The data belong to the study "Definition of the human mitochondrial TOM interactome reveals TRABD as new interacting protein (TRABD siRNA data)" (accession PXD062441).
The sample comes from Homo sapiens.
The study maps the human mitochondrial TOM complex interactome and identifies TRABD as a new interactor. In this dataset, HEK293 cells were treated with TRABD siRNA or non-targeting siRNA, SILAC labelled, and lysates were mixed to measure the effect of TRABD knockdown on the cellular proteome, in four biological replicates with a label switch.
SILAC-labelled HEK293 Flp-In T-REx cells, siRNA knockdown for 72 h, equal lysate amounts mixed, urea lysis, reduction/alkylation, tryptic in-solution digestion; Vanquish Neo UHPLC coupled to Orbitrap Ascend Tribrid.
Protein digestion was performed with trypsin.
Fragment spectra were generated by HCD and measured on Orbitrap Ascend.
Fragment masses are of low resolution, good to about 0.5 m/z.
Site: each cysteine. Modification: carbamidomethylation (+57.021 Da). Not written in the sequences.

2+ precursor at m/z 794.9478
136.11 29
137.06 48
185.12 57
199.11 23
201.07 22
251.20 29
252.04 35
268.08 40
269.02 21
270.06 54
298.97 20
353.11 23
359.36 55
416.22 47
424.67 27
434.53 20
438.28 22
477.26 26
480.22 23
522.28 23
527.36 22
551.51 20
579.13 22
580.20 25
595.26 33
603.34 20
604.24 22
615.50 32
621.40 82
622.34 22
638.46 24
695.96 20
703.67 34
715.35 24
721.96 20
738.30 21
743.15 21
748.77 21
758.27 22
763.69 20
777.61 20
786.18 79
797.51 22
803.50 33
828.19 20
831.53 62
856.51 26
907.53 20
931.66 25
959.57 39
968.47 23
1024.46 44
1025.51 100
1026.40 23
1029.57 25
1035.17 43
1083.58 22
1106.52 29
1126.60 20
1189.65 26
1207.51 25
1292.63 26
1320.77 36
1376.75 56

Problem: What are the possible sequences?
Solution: {"TR[Label:13C(6)15N(4)]PAANPIQFTLNK[Label:13C(6)15N(2)]": "99%"}

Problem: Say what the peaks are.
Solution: y8 at 968.47 | b2 at 268.08 | b6 at 621.40 | b8 at 831.53 | b8++ at 416.22 | b9 at 959.57 | b10 at 1106.52 | b12 at 1320.77 | y1-H2O at 137.06 | b6-H2O at 603.34 | b11-H2O at 1189.65 | b2-NH3 or y2-H2O at 251.20 | precursor-H2O++ at 786.18 | b6 iso1 at 622.34